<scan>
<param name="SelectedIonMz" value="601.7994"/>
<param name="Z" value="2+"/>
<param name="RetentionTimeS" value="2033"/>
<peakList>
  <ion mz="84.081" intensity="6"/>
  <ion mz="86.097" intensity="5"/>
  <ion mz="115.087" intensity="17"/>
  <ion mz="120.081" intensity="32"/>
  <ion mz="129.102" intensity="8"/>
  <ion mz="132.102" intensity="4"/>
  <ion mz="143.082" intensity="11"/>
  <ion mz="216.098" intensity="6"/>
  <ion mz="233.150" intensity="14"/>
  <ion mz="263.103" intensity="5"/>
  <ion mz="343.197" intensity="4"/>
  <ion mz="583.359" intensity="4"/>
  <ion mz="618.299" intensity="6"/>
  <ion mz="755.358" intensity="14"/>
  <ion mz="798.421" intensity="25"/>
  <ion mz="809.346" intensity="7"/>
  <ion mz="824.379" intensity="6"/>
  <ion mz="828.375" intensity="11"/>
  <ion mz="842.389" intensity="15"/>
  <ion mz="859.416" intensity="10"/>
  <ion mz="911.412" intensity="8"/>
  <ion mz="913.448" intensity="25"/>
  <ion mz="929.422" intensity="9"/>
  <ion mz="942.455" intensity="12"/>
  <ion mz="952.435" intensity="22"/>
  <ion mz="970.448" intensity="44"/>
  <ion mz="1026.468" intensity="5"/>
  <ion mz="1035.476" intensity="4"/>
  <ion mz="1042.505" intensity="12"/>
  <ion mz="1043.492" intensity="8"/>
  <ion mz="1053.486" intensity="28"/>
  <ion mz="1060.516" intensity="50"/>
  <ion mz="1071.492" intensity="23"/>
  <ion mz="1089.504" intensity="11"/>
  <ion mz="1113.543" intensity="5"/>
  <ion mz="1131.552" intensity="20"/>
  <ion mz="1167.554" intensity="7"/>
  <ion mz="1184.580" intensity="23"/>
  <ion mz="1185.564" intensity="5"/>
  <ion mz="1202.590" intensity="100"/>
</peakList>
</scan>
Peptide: AAFDGRHSQTL
Confidence: firm, 99%
Modifications: none; Elemental formula: C51H79N17O17; Calculated mass: 1201.5840 Da; From protein: Melanoma antigen preferentially expressed in tumors (PRAME, P78395); Protein positions: 59-69; Measured neutral mass: 1201.584 Da; Order taken from the database: G5-R6
Assigned peaks:
| m/z | ion |
|---|---|
| 86.097 | imm(L/I) |
| 115.087 | a2+ |
| 120.081 | imm(F) |
| 132.102 | y1+ |
| 143.082 | b2+ |
| 216.098 | SQ internal |
| 233.150 | y2+ |
| 263.103 | FD internal |
| 343.197 | y3-H2O+ |
| 618.299 | b6+ |
| 755.358 | b7+ |
| 798.421 | y7+ |
| 824.379 | b8-H2O+ |
| 842.389 | b8+ |
| 913.448 | y8+ |
| 942.455 | a9+ |
| 952.435 | b9-H2O+ |
| 970.448 | b9+ |
| 1042.505 | y9-H2O+ |
| 1043.492 | y9-NH3+ |
| 1053.486 | b10-H2O+ |
| 1060.516 | y9+ |
| 1071.492 | b10+ |
| 1113.543 | y10-H2O+ |
| 1131.552 | y10+ |
| 1202.590 | parent+ |

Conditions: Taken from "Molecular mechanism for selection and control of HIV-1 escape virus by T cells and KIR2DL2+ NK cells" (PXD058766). The study covers Homo sapiens and Human immunodeficiency virus 1. Sample details: strain: CD4.221-C*12:02; material: B lymphoblastoid cells; treatment: HIV-1 NL4-3 PolV472A infection; genotype: virus Pol V472A mutant; time: 3 days post infection; extract: HLA class I peptides (W6/32 immunoprecipitation); fraction: odd fraction pool. Note that the peptides were measured with no protease digestion. Run on Q Exactive HF.